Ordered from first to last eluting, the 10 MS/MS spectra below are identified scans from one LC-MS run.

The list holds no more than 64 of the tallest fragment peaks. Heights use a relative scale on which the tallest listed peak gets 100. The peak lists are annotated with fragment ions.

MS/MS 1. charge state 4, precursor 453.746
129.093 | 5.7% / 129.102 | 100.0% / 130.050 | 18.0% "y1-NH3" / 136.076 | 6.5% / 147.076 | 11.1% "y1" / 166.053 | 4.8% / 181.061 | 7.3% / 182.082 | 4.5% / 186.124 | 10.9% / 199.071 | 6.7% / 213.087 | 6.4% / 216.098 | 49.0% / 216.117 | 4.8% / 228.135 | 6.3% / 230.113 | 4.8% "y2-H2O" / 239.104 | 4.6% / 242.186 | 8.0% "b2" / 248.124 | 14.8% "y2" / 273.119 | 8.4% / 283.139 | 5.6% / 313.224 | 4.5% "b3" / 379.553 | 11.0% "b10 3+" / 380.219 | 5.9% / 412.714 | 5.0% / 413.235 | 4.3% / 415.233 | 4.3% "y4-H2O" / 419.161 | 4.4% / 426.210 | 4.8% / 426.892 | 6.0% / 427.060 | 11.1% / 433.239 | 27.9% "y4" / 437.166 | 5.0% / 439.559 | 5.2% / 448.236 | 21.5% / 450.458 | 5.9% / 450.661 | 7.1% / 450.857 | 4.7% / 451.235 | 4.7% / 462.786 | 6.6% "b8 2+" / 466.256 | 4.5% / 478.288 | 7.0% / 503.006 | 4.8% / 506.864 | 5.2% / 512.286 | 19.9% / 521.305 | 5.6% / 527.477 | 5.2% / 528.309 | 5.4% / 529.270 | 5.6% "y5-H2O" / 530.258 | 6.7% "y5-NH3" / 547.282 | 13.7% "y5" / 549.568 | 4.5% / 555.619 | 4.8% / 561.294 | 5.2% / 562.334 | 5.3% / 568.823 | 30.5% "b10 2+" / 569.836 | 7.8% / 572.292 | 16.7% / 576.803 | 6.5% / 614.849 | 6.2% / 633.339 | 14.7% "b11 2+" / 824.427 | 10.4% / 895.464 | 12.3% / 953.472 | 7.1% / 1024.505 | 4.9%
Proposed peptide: IKAPKRETPDENGKTQ (0.99)
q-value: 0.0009
Protein: Lysine-specific demethylase 9 (RSBN1, Q5VWQ0)
Residues: 229-244
Specificity: one end was not made by the enzyme

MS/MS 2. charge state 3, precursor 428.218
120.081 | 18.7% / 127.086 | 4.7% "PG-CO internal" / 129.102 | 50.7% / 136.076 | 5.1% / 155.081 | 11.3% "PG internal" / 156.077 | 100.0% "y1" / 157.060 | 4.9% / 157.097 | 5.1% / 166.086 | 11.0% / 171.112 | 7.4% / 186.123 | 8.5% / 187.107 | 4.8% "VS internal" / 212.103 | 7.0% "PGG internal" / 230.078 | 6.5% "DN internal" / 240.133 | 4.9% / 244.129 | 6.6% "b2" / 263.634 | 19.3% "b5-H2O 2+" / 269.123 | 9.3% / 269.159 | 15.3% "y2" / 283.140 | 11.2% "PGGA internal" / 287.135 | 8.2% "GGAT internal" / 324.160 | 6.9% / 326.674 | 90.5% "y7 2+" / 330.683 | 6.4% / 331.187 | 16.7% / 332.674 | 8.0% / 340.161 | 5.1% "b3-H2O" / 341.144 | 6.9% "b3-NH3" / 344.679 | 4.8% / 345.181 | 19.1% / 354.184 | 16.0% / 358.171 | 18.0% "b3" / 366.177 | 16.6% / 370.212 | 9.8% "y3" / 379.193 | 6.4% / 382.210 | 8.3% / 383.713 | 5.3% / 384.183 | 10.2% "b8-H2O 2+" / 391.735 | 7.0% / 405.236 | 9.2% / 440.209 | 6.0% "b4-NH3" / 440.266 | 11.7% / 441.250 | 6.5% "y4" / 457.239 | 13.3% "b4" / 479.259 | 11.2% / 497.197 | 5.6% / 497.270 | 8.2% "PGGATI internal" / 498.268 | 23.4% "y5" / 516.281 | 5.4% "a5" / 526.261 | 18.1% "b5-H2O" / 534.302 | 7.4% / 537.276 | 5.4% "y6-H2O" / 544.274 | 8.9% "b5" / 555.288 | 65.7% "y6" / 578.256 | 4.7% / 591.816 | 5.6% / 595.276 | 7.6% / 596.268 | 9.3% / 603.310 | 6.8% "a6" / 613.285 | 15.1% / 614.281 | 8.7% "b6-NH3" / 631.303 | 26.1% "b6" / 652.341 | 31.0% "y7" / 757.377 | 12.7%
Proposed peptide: KDNVSSPGGATIH (0.99)
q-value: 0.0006
Protein: Pyrroline-5-carboxylate reductase 1, mitochondrial (PYCR1, P32322)
Residues: 228-240
Specificity: one end was not made by the enzyme

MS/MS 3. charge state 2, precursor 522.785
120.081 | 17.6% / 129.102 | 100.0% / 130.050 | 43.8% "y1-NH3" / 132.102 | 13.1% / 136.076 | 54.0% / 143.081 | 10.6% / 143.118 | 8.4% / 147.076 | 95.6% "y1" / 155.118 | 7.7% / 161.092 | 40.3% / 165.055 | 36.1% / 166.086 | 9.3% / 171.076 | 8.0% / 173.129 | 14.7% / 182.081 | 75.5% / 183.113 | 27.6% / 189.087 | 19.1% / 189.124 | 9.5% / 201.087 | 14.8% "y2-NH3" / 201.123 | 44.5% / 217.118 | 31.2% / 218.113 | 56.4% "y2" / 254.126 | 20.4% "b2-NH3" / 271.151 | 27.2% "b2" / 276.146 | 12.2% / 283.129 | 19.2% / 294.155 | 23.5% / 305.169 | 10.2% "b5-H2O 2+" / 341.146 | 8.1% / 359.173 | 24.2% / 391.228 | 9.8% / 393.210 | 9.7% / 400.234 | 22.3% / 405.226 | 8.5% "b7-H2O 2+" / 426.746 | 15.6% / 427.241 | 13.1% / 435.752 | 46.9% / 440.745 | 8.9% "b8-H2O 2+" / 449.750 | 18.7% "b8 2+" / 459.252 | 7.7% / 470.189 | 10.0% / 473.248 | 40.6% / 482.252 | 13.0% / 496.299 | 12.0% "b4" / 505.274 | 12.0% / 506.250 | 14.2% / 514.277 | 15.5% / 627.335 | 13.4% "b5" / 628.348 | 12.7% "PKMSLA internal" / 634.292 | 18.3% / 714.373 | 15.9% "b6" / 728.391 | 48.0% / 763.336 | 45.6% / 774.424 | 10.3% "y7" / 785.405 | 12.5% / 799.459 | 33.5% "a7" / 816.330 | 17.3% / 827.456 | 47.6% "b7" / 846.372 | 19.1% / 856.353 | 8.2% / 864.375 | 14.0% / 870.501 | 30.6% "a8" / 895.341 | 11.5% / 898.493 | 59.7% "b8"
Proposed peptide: NRPKMSLAQ (0.99)
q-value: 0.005
Protein: Large ribosomal subunit protein uL18 (RPL5, P46777)
Residues: 267-275
Specificity: one end was not made by the enzyme

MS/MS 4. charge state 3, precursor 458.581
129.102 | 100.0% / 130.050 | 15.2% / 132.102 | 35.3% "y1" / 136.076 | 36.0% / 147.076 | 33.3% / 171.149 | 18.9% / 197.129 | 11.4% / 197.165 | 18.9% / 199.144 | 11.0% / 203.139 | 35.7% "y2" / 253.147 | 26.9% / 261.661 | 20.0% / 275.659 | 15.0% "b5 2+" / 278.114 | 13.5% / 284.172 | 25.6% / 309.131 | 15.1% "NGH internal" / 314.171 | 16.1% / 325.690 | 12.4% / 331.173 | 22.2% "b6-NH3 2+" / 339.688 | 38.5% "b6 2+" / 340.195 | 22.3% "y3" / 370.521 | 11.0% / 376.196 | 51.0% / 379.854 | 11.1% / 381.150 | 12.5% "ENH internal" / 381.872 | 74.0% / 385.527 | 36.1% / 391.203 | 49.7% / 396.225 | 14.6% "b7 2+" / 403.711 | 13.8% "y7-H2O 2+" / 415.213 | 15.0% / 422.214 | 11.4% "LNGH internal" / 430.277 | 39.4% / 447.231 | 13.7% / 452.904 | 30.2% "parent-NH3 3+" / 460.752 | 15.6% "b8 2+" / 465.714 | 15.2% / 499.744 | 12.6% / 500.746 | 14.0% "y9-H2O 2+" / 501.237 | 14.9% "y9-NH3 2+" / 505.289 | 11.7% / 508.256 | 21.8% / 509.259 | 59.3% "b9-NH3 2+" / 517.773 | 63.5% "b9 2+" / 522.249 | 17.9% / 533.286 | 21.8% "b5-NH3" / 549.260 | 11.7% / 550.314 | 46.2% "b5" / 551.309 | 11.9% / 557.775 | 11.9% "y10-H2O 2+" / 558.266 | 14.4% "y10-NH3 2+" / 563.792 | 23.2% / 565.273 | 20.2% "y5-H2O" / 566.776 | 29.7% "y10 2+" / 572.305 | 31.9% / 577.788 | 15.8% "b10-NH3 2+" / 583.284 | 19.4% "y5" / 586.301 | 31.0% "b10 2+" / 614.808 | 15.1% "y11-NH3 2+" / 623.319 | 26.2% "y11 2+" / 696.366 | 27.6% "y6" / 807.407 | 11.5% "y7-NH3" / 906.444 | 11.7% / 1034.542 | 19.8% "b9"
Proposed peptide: KLNGHQLENHAL (0.99)
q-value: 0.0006
Protein: Insulin-like growth factor 2 mRNA-binding protein 1 (IGF2BP1, Q9NZI8)
Residues: 138-149
Specificity: one end was not made by the enzyme

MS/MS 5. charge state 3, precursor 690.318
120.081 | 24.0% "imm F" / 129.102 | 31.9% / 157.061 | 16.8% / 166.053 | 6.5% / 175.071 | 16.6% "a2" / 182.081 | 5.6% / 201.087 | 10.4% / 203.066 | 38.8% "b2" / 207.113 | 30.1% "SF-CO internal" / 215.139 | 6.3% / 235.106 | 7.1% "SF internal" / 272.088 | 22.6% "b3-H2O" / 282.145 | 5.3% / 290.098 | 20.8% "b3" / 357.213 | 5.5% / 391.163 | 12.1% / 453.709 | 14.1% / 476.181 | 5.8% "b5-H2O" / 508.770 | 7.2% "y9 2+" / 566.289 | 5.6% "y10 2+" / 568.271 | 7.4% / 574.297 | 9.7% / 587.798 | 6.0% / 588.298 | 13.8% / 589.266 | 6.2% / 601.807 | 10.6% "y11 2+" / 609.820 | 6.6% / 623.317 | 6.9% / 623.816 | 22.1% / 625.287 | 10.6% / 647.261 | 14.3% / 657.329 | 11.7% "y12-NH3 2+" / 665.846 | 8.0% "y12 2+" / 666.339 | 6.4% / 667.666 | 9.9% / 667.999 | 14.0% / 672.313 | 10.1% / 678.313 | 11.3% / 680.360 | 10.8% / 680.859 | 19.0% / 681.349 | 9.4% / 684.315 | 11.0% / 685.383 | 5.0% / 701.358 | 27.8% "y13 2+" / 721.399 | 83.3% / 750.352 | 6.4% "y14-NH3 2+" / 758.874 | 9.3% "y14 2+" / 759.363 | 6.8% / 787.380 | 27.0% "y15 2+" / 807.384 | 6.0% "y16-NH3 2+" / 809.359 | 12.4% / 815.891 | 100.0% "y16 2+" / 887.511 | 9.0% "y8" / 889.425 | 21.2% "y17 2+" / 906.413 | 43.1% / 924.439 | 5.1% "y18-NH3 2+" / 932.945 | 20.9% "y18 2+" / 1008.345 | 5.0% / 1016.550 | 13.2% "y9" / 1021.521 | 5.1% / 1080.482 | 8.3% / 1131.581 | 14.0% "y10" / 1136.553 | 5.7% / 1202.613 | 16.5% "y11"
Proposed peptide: SDSFGGDAQADEGQARKSQL picked at isotope +2 (0.99)
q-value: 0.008
Protein: DNA replication licensing factor MCM5 (MCM5, P33992)
Residues: 12-31

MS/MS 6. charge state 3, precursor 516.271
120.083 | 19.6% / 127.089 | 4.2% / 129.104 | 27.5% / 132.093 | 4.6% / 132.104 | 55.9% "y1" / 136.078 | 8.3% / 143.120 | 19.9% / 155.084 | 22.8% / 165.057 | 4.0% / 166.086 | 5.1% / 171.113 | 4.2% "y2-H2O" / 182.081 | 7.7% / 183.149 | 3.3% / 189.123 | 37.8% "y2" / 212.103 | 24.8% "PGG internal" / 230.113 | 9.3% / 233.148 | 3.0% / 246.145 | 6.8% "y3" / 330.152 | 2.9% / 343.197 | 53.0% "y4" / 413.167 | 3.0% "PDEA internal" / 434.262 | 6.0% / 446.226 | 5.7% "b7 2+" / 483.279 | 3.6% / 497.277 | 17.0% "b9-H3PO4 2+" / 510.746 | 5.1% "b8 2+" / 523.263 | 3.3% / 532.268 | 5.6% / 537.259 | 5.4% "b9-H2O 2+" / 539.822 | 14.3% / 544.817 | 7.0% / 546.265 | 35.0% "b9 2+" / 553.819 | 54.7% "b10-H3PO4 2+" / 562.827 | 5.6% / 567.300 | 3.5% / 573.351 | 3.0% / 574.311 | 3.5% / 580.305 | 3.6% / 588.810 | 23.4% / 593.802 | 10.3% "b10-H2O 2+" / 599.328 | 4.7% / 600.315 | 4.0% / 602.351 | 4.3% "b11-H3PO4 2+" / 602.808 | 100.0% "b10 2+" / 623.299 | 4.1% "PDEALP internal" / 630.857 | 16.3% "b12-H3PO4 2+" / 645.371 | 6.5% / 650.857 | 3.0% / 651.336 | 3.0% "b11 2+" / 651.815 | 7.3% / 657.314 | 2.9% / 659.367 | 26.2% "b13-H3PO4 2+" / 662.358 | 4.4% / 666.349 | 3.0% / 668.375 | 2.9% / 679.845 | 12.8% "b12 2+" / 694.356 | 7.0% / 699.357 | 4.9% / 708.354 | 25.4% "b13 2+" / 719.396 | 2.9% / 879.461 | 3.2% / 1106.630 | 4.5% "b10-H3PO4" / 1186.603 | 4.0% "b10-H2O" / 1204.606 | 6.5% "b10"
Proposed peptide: KVKRS(ph)PDEALPGGL (0.85)
Protein: Protein PRRC2B (PRRC2B, Q5JSZ5)
Residues: 1466-1479

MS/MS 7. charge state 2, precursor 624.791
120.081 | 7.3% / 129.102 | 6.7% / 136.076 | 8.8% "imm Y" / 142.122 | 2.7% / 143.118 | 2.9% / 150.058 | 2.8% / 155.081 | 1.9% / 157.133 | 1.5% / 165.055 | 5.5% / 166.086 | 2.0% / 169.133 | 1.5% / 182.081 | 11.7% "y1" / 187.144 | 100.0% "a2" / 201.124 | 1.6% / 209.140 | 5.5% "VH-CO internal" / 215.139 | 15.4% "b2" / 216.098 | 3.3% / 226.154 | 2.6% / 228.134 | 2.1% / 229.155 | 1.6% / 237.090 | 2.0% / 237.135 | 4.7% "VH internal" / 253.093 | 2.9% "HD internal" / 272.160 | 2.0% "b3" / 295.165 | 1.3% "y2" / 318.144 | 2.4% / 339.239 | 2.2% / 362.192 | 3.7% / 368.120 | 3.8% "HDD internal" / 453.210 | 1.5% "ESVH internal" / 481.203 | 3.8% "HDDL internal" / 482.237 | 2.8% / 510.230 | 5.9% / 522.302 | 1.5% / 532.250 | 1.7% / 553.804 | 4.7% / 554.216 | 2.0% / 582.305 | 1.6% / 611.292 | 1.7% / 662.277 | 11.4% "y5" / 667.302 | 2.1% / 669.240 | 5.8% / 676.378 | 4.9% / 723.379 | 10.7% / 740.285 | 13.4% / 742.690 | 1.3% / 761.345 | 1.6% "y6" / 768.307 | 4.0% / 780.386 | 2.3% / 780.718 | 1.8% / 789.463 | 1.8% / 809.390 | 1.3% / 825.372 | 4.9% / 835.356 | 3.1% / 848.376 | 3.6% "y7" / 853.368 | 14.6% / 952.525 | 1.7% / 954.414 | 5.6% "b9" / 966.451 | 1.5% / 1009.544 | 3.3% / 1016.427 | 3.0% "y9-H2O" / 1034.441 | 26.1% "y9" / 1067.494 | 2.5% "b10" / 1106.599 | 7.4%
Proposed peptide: TIGESVHDDLY (0.99)
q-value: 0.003
Protein: Pre-rRNA-processing protein TSR1 homolog (TSR1, Q2NL82)
Residues: 449-459
Specificity: one end was not made by the enzyme

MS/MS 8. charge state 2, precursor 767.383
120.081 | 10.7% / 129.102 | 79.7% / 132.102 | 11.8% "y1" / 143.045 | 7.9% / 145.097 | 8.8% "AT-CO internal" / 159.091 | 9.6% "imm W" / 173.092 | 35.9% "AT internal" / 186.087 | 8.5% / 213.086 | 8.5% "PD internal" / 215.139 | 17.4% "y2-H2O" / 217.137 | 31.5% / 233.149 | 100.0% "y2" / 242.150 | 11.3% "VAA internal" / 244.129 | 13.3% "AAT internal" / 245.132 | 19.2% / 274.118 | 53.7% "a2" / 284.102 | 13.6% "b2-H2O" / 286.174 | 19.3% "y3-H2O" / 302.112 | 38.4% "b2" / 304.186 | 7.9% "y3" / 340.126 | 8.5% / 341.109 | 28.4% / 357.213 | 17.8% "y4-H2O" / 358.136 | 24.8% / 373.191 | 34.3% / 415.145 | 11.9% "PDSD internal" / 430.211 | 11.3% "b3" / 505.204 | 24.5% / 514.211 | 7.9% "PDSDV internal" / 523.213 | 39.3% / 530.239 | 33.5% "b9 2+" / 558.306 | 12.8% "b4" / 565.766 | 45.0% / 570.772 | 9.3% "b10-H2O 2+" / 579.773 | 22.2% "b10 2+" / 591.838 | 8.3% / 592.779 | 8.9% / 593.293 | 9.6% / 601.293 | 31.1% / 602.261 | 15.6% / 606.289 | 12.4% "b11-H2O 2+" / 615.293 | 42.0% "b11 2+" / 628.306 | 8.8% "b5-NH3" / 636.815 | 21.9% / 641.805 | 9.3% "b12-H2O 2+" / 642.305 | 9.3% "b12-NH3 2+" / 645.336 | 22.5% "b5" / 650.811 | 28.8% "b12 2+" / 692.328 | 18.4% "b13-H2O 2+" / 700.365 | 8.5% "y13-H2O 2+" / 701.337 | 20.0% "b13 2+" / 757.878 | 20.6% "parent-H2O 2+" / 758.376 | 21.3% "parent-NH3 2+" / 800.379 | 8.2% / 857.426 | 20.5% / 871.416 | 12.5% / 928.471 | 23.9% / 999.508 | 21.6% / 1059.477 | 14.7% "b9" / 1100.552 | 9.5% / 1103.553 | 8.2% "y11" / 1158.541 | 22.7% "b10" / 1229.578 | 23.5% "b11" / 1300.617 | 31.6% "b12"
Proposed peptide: DWKKSPDSDVAATL picked at isotope +1 (0.99)
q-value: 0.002
Protein: Eukaryotic translation initiation factor 5B (EIF5B, O60841)
Residues: 763-776

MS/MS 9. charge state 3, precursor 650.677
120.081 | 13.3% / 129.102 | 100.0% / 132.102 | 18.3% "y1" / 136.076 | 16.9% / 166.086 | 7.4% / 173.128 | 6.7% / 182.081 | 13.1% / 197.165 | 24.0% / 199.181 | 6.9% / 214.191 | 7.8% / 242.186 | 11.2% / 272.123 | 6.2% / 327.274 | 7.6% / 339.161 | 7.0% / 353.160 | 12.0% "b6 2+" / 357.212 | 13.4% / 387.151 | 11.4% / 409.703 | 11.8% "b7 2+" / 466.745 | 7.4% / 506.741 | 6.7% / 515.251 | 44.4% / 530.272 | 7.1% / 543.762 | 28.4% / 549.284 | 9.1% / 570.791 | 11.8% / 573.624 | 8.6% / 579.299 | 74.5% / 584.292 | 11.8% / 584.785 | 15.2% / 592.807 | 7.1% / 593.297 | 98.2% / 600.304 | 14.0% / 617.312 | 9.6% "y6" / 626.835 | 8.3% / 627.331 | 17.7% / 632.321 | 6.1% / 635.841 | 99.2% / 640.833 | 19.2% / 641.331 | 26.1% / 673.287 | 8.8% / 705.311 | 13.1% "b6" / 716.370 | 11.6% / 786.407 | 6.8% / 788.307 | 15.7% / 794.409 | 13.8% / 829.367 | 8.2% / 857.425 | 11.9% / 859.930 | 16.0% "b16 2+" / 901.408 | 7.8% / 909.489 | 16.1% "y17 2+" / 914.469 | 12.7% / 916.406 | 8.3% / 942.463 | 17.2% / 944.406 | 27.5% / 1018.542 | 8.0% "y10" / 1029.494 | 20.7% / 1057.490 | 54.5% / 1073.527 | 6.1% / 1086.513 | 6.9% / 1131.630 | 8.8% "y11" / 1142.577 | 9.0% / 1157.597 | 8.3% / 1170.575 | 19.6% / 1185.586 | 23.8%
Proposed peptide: MPQNPHIIATKTPSSDVL picked at isotope +1 (0.90)
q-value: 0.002
Protein: Histone-binding protein RBBP7 (RBBP7, Q16576)
Residues: 132-149

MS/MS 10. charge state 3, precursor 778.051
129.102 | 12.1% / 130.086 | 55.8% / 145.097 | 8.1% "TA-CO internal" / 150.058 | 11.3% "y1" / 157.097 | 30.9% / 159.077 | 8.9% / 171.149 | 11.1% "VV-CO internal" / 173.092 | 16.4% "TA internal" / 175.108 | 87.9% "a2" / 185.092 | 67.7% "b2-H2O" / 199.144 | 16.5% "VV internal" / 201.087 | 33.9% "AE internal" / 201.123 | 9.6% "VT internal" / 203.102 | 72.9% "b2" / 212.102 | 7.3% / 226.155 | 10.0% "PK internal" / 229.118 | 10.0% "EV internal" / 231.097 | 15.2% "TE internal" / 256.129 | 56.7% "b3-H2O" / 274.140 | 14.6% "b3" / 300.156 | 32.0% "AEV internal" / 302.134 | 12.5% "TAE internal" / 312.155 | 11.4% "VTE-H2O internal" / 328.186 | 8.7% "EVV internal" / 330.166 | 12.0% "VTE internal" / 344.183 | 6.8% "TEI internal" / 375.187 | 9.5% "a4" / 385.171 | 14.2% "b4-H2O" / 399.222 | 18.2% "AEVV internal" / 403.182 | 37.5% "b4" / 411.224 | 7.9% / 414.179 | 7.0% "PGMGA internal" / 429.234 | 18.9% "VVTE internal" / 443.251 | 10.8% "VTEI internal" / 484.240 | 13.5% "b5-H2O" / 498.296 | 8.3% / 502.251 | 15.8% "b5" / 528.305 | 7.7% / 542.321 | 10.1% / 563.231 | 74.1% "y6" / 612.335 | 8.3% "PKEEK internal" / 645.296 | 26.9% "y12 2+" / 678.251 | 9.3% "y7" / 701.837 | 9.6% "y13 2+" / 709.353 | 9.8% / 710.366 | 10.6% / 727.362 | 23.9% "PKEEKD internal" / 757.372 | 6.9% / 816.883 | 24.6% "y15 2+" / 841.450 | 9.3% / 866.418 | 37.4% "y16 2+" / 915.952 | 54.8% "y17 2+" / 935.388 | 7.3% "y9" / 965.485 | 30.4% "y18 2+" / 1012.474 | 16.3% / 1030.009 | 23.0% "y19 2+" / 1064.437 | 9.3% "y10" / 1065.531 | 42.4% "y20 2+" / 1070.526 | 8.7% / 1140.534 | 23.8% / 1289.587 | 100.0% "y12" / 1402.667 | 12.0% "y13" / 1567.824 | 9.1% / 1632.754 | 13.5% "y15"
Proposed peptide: TTAEVVVTEIPKEEKDPGMGAM (0.99)
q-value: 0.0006
Protein: 60 kDa heat shock protein, mitochondrial (HSPD1, P10809)
Residues: 540-561
Specificity: one end was not made by the enzyme

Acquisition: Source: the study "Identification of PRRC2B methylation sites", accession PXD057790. Source species: Homo sapiens. Anti-HA immunoprecipitation from HEK 293T cells; S-trap digestion with chymotrypsin, reduction and alkylation, Oasis HLB cleanup; nanoAcquity nanoLC on Q Exactive Plus, DDA Top10; Proteome Discoverer search for arginine methylation. Experimental condition: strain: HEK 293T; extract: chymotrypsin digest. Digestion: chymotrypsin. The fragments were produced by HCD.